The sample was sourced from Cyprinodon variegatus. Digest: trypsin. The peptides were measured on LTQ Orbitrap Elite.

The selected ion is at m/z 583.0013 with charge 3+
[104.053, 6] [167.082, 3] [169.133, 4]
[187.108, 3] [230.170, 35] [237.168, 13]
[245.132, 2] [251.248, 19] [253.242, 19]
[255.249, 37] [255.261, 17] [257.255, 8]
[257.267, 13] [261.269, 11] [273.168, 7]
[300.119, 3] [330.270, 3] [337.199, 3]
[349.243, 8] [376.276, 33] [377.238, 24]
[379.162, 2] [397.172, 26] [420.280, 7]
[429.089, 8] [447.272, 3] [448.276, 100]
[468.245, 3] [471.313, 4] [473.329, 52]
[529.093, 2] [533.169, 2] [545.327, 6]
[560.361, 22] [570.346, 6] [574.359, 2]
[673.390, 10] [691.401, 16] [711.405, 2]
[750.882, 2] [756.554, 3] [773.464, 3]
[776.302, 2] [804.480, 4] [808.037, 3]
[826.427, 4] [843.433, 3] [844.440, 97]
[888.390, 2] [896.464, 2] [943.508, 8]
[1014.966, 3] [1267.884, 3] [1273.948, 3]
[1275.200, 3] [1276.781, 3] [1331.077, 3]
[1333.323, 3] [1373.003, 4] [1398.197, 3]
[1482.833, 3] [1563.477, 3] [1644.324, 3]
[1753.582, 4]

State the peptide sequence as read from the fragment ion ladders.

Neutral precursor mass: 1745.982 Da, from m/z 583.0013 at charge 3+.

Series: y; read from: C-terminus; start: water plus a proton (19.018):
y1 376.276: +357.258 = K(+229.16)
y2 473.329: +97.053 = P
y3 560.361: +87.032 = S
y4 691.401: +131.040 = M
y5 804.480: +113.079 = L/I
Subtracting the last y ion from MH+: 942.51 = an unassigned stretch

With a proton (1.007) as the starting point, the b ladder from the N-terminus reads:
b1 377.238: +376.231 = F with the terminal +229.16
b2 448.276: +71.038 = A
b3 545.327: +97.051 = P
b? 844.440: +299.113 = an unassigned stretch
b? 943.508: +99.068 = V

Reading, N- to C-terminus: [TMT6plex]-FAP<299.113>VLMSPK[TMT6plex] (unresolved stretches are given as masses). Each L may be isoleucine.

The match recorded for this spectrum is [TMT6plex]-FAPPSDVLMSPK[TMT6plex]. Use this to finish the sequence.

299.113: PSD, 299.112 by calculation
The peptide's calculated mass is 1745.979 Da.

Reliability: 0.99
Fragment annotation: b2 (448.276), b6 (844.440), y2 (473.329), intact tag (230.170), y1 (376.276), internal-PPSD (397.172), b1 (377.238), y3 (560.361), y4 (691.401), y2++ (237.168), y4-H2O (673.390), a1 (349.243), b7 (943.508), a2 (420.280), b3 (545.327), imm. M (104.053), y5 (804.480), b6-H2O (826.427), internal-PSD (300.119), y4-H2O++ (337.199), internal-LM (245.132), b5-H2O (711.405)